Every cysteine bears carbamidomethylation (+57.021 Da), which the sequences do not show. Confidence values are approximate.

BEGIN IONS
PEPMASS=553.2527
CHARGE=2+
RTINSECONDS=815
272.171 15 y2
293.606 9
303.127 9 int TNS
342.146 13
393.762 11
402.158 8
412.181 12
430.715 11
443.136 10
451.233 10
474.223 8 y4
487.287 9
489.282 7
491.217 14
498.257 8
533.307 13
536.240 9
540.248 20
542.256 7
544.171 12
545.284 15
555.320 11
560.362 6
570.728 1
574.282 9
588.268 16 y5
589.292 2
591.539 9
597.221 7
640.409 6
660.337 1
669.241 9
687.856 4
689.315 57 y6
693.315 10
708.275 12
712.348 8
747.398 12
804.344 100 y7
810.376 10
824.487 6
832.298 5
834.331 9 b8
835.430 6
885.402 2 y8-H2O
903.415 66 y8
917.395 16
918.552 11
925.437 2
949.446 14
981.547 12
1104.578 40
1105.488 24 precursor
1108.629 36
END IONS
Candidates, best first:
- AMVDTNSDPR, 0.99
Mods: none
Molecular formula: C43H72N14O18S
Explained intensity: 40%
Backbone bonds with an ion: 6 of 9
Protein match: Small ribosomal subunit protein uS2 (rpsB, A5FJG9)
Location: 186-195
Protein's organism: Flavobacterium johnsoniae
Observed mass: 1104.491 Da
Order not fixed by the main ion series: A1-M2, S7-D8, P9-R10

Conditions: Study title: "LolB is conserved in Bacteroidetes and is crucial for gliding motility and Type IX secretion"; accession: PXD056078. Sample species: Flavobacterium johnsoniae. Digestion enzyme: trypsin. Analysis was carried out on timsTOF Pro.